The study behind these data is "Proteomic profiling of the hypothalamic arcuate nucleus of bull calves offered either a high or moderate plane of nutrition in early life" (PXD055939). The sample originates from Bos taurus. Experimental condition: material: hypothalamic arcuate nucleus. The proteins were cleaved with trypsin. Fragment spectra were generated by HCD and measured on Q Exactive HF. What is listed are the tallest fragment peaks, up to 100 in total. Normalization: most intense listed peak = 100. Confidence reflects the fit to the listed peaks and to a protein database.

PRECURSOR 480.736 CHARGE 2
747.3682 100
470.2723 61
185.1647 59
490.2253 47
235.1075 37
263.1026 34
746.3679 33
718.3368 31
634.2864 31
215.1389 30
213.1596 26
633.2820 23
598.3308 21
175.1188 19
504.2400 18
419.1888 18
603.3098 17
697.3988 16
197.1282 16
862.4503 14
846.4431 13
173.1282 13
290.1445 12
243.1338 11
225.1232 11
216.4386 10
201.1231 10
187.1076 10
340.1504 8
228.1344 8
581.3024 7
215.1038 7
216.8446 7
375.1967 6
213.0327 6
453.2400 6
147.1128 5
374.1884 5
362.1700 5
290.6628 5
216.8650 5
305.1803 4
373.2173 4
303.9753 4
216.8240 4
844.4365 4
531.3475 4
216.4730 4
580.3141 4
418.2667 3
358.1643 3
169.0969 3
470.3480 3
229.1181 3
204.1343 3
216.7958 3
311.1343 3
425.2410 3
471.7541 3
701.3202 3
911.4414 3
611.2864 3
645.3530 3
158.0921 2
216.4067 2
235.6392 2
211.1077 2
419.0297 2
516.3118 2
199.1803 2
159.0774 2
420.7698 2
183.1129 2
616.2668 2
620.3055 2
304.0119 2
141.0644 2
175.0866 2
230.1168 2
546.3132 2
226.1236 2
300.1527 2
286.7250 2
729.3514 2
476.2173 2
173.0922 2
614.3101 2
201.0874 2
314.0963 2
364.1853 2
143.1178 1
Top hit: ELDLAEDR (prob. 99%)
Modified residues: none
Chemical formula: C39H65N11O17
Monoisotopic mass: 959.4560 Da
Explained intensity: 22%
Bonds covered: 6 of 7
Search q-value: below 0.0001
Precursor neutral mass: 959.457 Da
Order taken from the database: E1-L2
Peak assignments:
158.09,y1-NH3
175.12,y1
215.14,a2
225.12,b2-H2O
243.13,b2
290.14,y2
300.15,int DLA
340.15,b3-H2O
358.16,b3
419.19,y3
490.23,y4
603.31,y5
718.34,y6
Likely also present: DFVQPPTR/2 at m/z 480.25, with b2 263.10, b3 362.17, y3 373.22, y4 470.27, y5 598.33, y6 697.40